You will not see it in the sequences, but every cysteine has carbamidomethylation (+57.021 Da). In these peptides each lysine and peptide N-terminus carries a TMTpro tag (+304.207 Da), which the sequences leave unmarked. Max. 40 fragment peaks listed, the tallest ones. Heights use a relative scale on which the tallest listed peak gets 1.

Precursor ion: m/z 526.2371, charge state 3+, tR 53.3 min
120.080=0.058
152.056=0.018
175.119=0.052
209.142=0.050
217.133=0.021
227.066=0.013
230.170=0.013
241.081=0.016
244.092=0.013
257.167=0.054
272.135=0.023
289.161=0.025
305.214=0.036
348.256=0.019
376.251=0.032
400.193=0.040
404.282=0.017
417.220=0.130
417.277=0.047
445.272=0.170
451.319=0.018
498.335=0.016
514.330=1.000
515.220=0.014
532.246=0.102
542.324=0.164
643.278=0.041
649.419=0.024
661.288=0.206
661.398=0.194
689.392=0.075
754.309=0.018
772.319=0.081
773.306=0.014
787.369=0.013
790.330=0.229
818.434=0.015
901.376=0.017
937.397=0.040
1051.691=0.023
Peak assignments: 790.330 -> y6, 661.288 -> y5, 445.272 -> b2-H3PO4, 542.324 -> b3-H3PO4, 417.220 -> y3, 532.246 -> y4, 772.319 -> y6-H2O, 689.392 -> b4-H3PO4, 120.080 -> imm(F), 175.119 -> y1, 643.278 -> y5-H2O, 400.193 -> y3-NH3, 937.397 -> y7, 305.214 -> tag ion, 376.251 -> b1, 289.161 -> y2, 272.135 -> y2-NH3, 348.256 -> a1, 818.434 -> b5-H3PO4, 515.220 -> y4-NH3, 773.306 -> y6-NH3, 244.092 -> int. DQ, 787.369 -> b4
Suggested sequence: AS(+79.97)PFEEDQNR, 0.99
Precursor error: +0.2 ppm
Explained intensity: 51%
Bonds covered: 8 of 9
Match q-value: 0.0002
Source protein: Pumilio homolog 2 (Pum2, Q80U58)
Protein's organism: Mus musculus
Measured neutral mass: 1575.689 Da
Order not shown by the fragments: S2-P3

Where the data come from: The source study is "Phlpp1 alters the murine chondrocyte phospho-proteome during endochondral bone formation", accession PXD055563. Organism of origin: Mus musculus. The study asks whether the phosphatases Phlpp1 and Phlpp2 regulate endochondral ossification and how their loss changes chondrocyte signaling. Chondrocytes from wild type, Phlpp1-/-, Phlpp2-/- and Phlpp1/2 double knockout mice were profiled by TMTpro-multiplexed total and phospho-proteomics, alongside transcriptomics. Proteins were proteolysed with trypsin. Instrument for these spectra: Orbitrap Fusion Lumos.